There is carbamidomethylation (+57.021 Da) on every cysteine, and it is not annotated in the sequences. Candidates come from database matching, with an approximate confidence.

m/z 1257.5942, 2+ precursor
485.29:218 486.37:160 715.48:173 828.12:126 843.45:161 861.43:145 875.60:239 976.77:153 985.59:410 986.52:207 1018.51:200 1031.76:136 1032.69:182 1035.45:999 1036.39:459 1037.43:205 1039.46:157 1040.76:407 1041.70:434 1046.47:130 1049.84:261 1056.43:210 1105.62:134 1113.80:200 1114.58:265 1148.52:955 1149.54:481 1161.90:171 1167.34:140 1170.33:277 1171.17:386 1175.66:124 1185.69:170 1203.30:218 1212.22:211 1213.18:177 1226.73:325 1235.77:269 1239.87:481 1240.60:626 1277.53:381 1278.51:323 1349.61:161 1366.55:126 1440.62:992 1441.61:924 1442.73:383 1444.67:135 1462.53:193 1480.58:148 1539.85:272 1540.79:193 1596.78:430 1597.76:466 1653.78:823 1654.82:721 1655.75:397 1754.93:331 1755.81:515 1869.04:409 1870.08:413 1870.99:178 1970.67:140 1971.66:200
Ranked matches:
1. SSLEQTNTGGVYEICCTEKPLK, probability 99%
Error: -1.6 ppm
Backbone bonds with an ion: 13 of 21
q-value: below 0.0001
Measured neutral mass: 2513.174 Da
Residues the ladder does not order: S1-Q5, T17-E18, K19-K22
Ion assignments:
* 1035.45 = y_8
* 1440.62 = y_11
* 1148.52 = y_9
* 1441.61 = y_11 M+1
* 1653.78 = y_14
* 1654.82 = y_14 M+1
* 1149.54 = y_9 M+1
* 1597.76 = y_13 M+1
* 1036.39 = y_8 M+1
* 1596.78 = y_13
* 1870.08 = y_16 M+1
* 985.59 = y_17^2
* 1869.04 = y_16
* 1277.53 = y_10
* 1754.93 = y_15
* 1278.51 = y_10 M+1
* 1539.85 = y_12
* 875.60 = y_7
* 485.29 = y_4
* 1056.43 = b_11-H2O
* 1018.51 = y_8-NH3
* 1540.79 = y_12 M+1
* 715.48 = y_6
* 843.45 = b_8-H2O
* 1349.61 = b_13-NH3
* 861.43 = b_8
* 1046.47 = a_11
* 1366.55 = b_13

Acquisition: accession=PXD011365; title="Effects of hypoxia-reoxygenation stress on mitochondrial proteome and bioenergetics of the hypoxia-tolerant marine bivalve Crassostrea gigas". Source organism: Magallana gigas. The sample: material: gill mitochondria; extract: phosphoprotein-enriched mitochondrial proteins. Protein cleavage by trypsin. Expect fragment mass errors of up to 0.5 m/z.